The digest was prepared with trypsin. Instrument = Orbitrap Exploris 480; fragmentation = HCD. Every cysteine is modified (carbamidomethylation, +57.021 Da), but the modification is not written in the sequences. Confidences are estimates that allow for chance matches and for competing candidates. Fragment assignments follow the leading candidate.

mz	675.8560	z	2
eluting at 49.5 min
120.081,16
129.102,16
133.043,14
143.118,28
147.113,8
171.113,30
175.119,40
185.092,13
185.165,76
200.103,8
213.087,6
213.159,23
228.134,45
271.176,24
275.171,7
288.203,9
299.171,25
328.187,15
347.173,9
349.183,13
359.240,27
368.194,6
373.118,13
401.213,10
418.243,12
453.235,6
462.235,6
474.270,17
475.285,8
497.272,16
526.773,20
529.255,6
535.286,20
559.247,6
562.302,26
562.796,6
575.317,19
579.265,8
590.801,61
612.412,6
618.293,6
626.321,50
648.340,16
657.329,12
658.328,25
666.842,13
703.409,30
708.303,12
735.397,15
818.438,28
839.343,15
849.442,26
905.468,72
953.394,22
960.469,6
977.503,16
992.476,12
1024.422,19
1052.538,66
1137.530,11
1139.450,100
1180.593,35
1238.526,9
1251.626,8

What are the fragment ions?
175.119 [y1] | 288.203 [y2] | 359.240 [y3] | 474.270 [y4] | 575.317 [y5] | 703.409 [y6] | 818.438 [y7] | 905.468 [y8] | 453.235 [y8++] | 1052.538 [y9] | 526.773 [y9++] | 1180.593 [y11] | 590.801 [y11++] | 1251.626 [y12] | 626.321 [y12++] | 171.113 [b2] | 228.134 [b3] | 299.171 [b4] | 992.476 [b10] | 271.176 [y2-NH3] | 143.118 [a2] | 666.842 [precursor-H2O++] | 200.103 [int AGA] | 347.173 [int AGAF] | 120.081 [immonium F]

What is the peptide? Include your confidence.
VAGAFSDKTDAIR [confident, 99%]
Another precursor seems to contribute: LVDANMEEESSK [z=2] - 147.113 [y1] | 213.159 [b2] | 328.187 [b3] | 579.265 [y5] | 708.303 [y6] | 839.343 [y7] | 953.394 [y8] | 1024.422 [y9] | 1139.450 [y10] | 1238.526 [y11]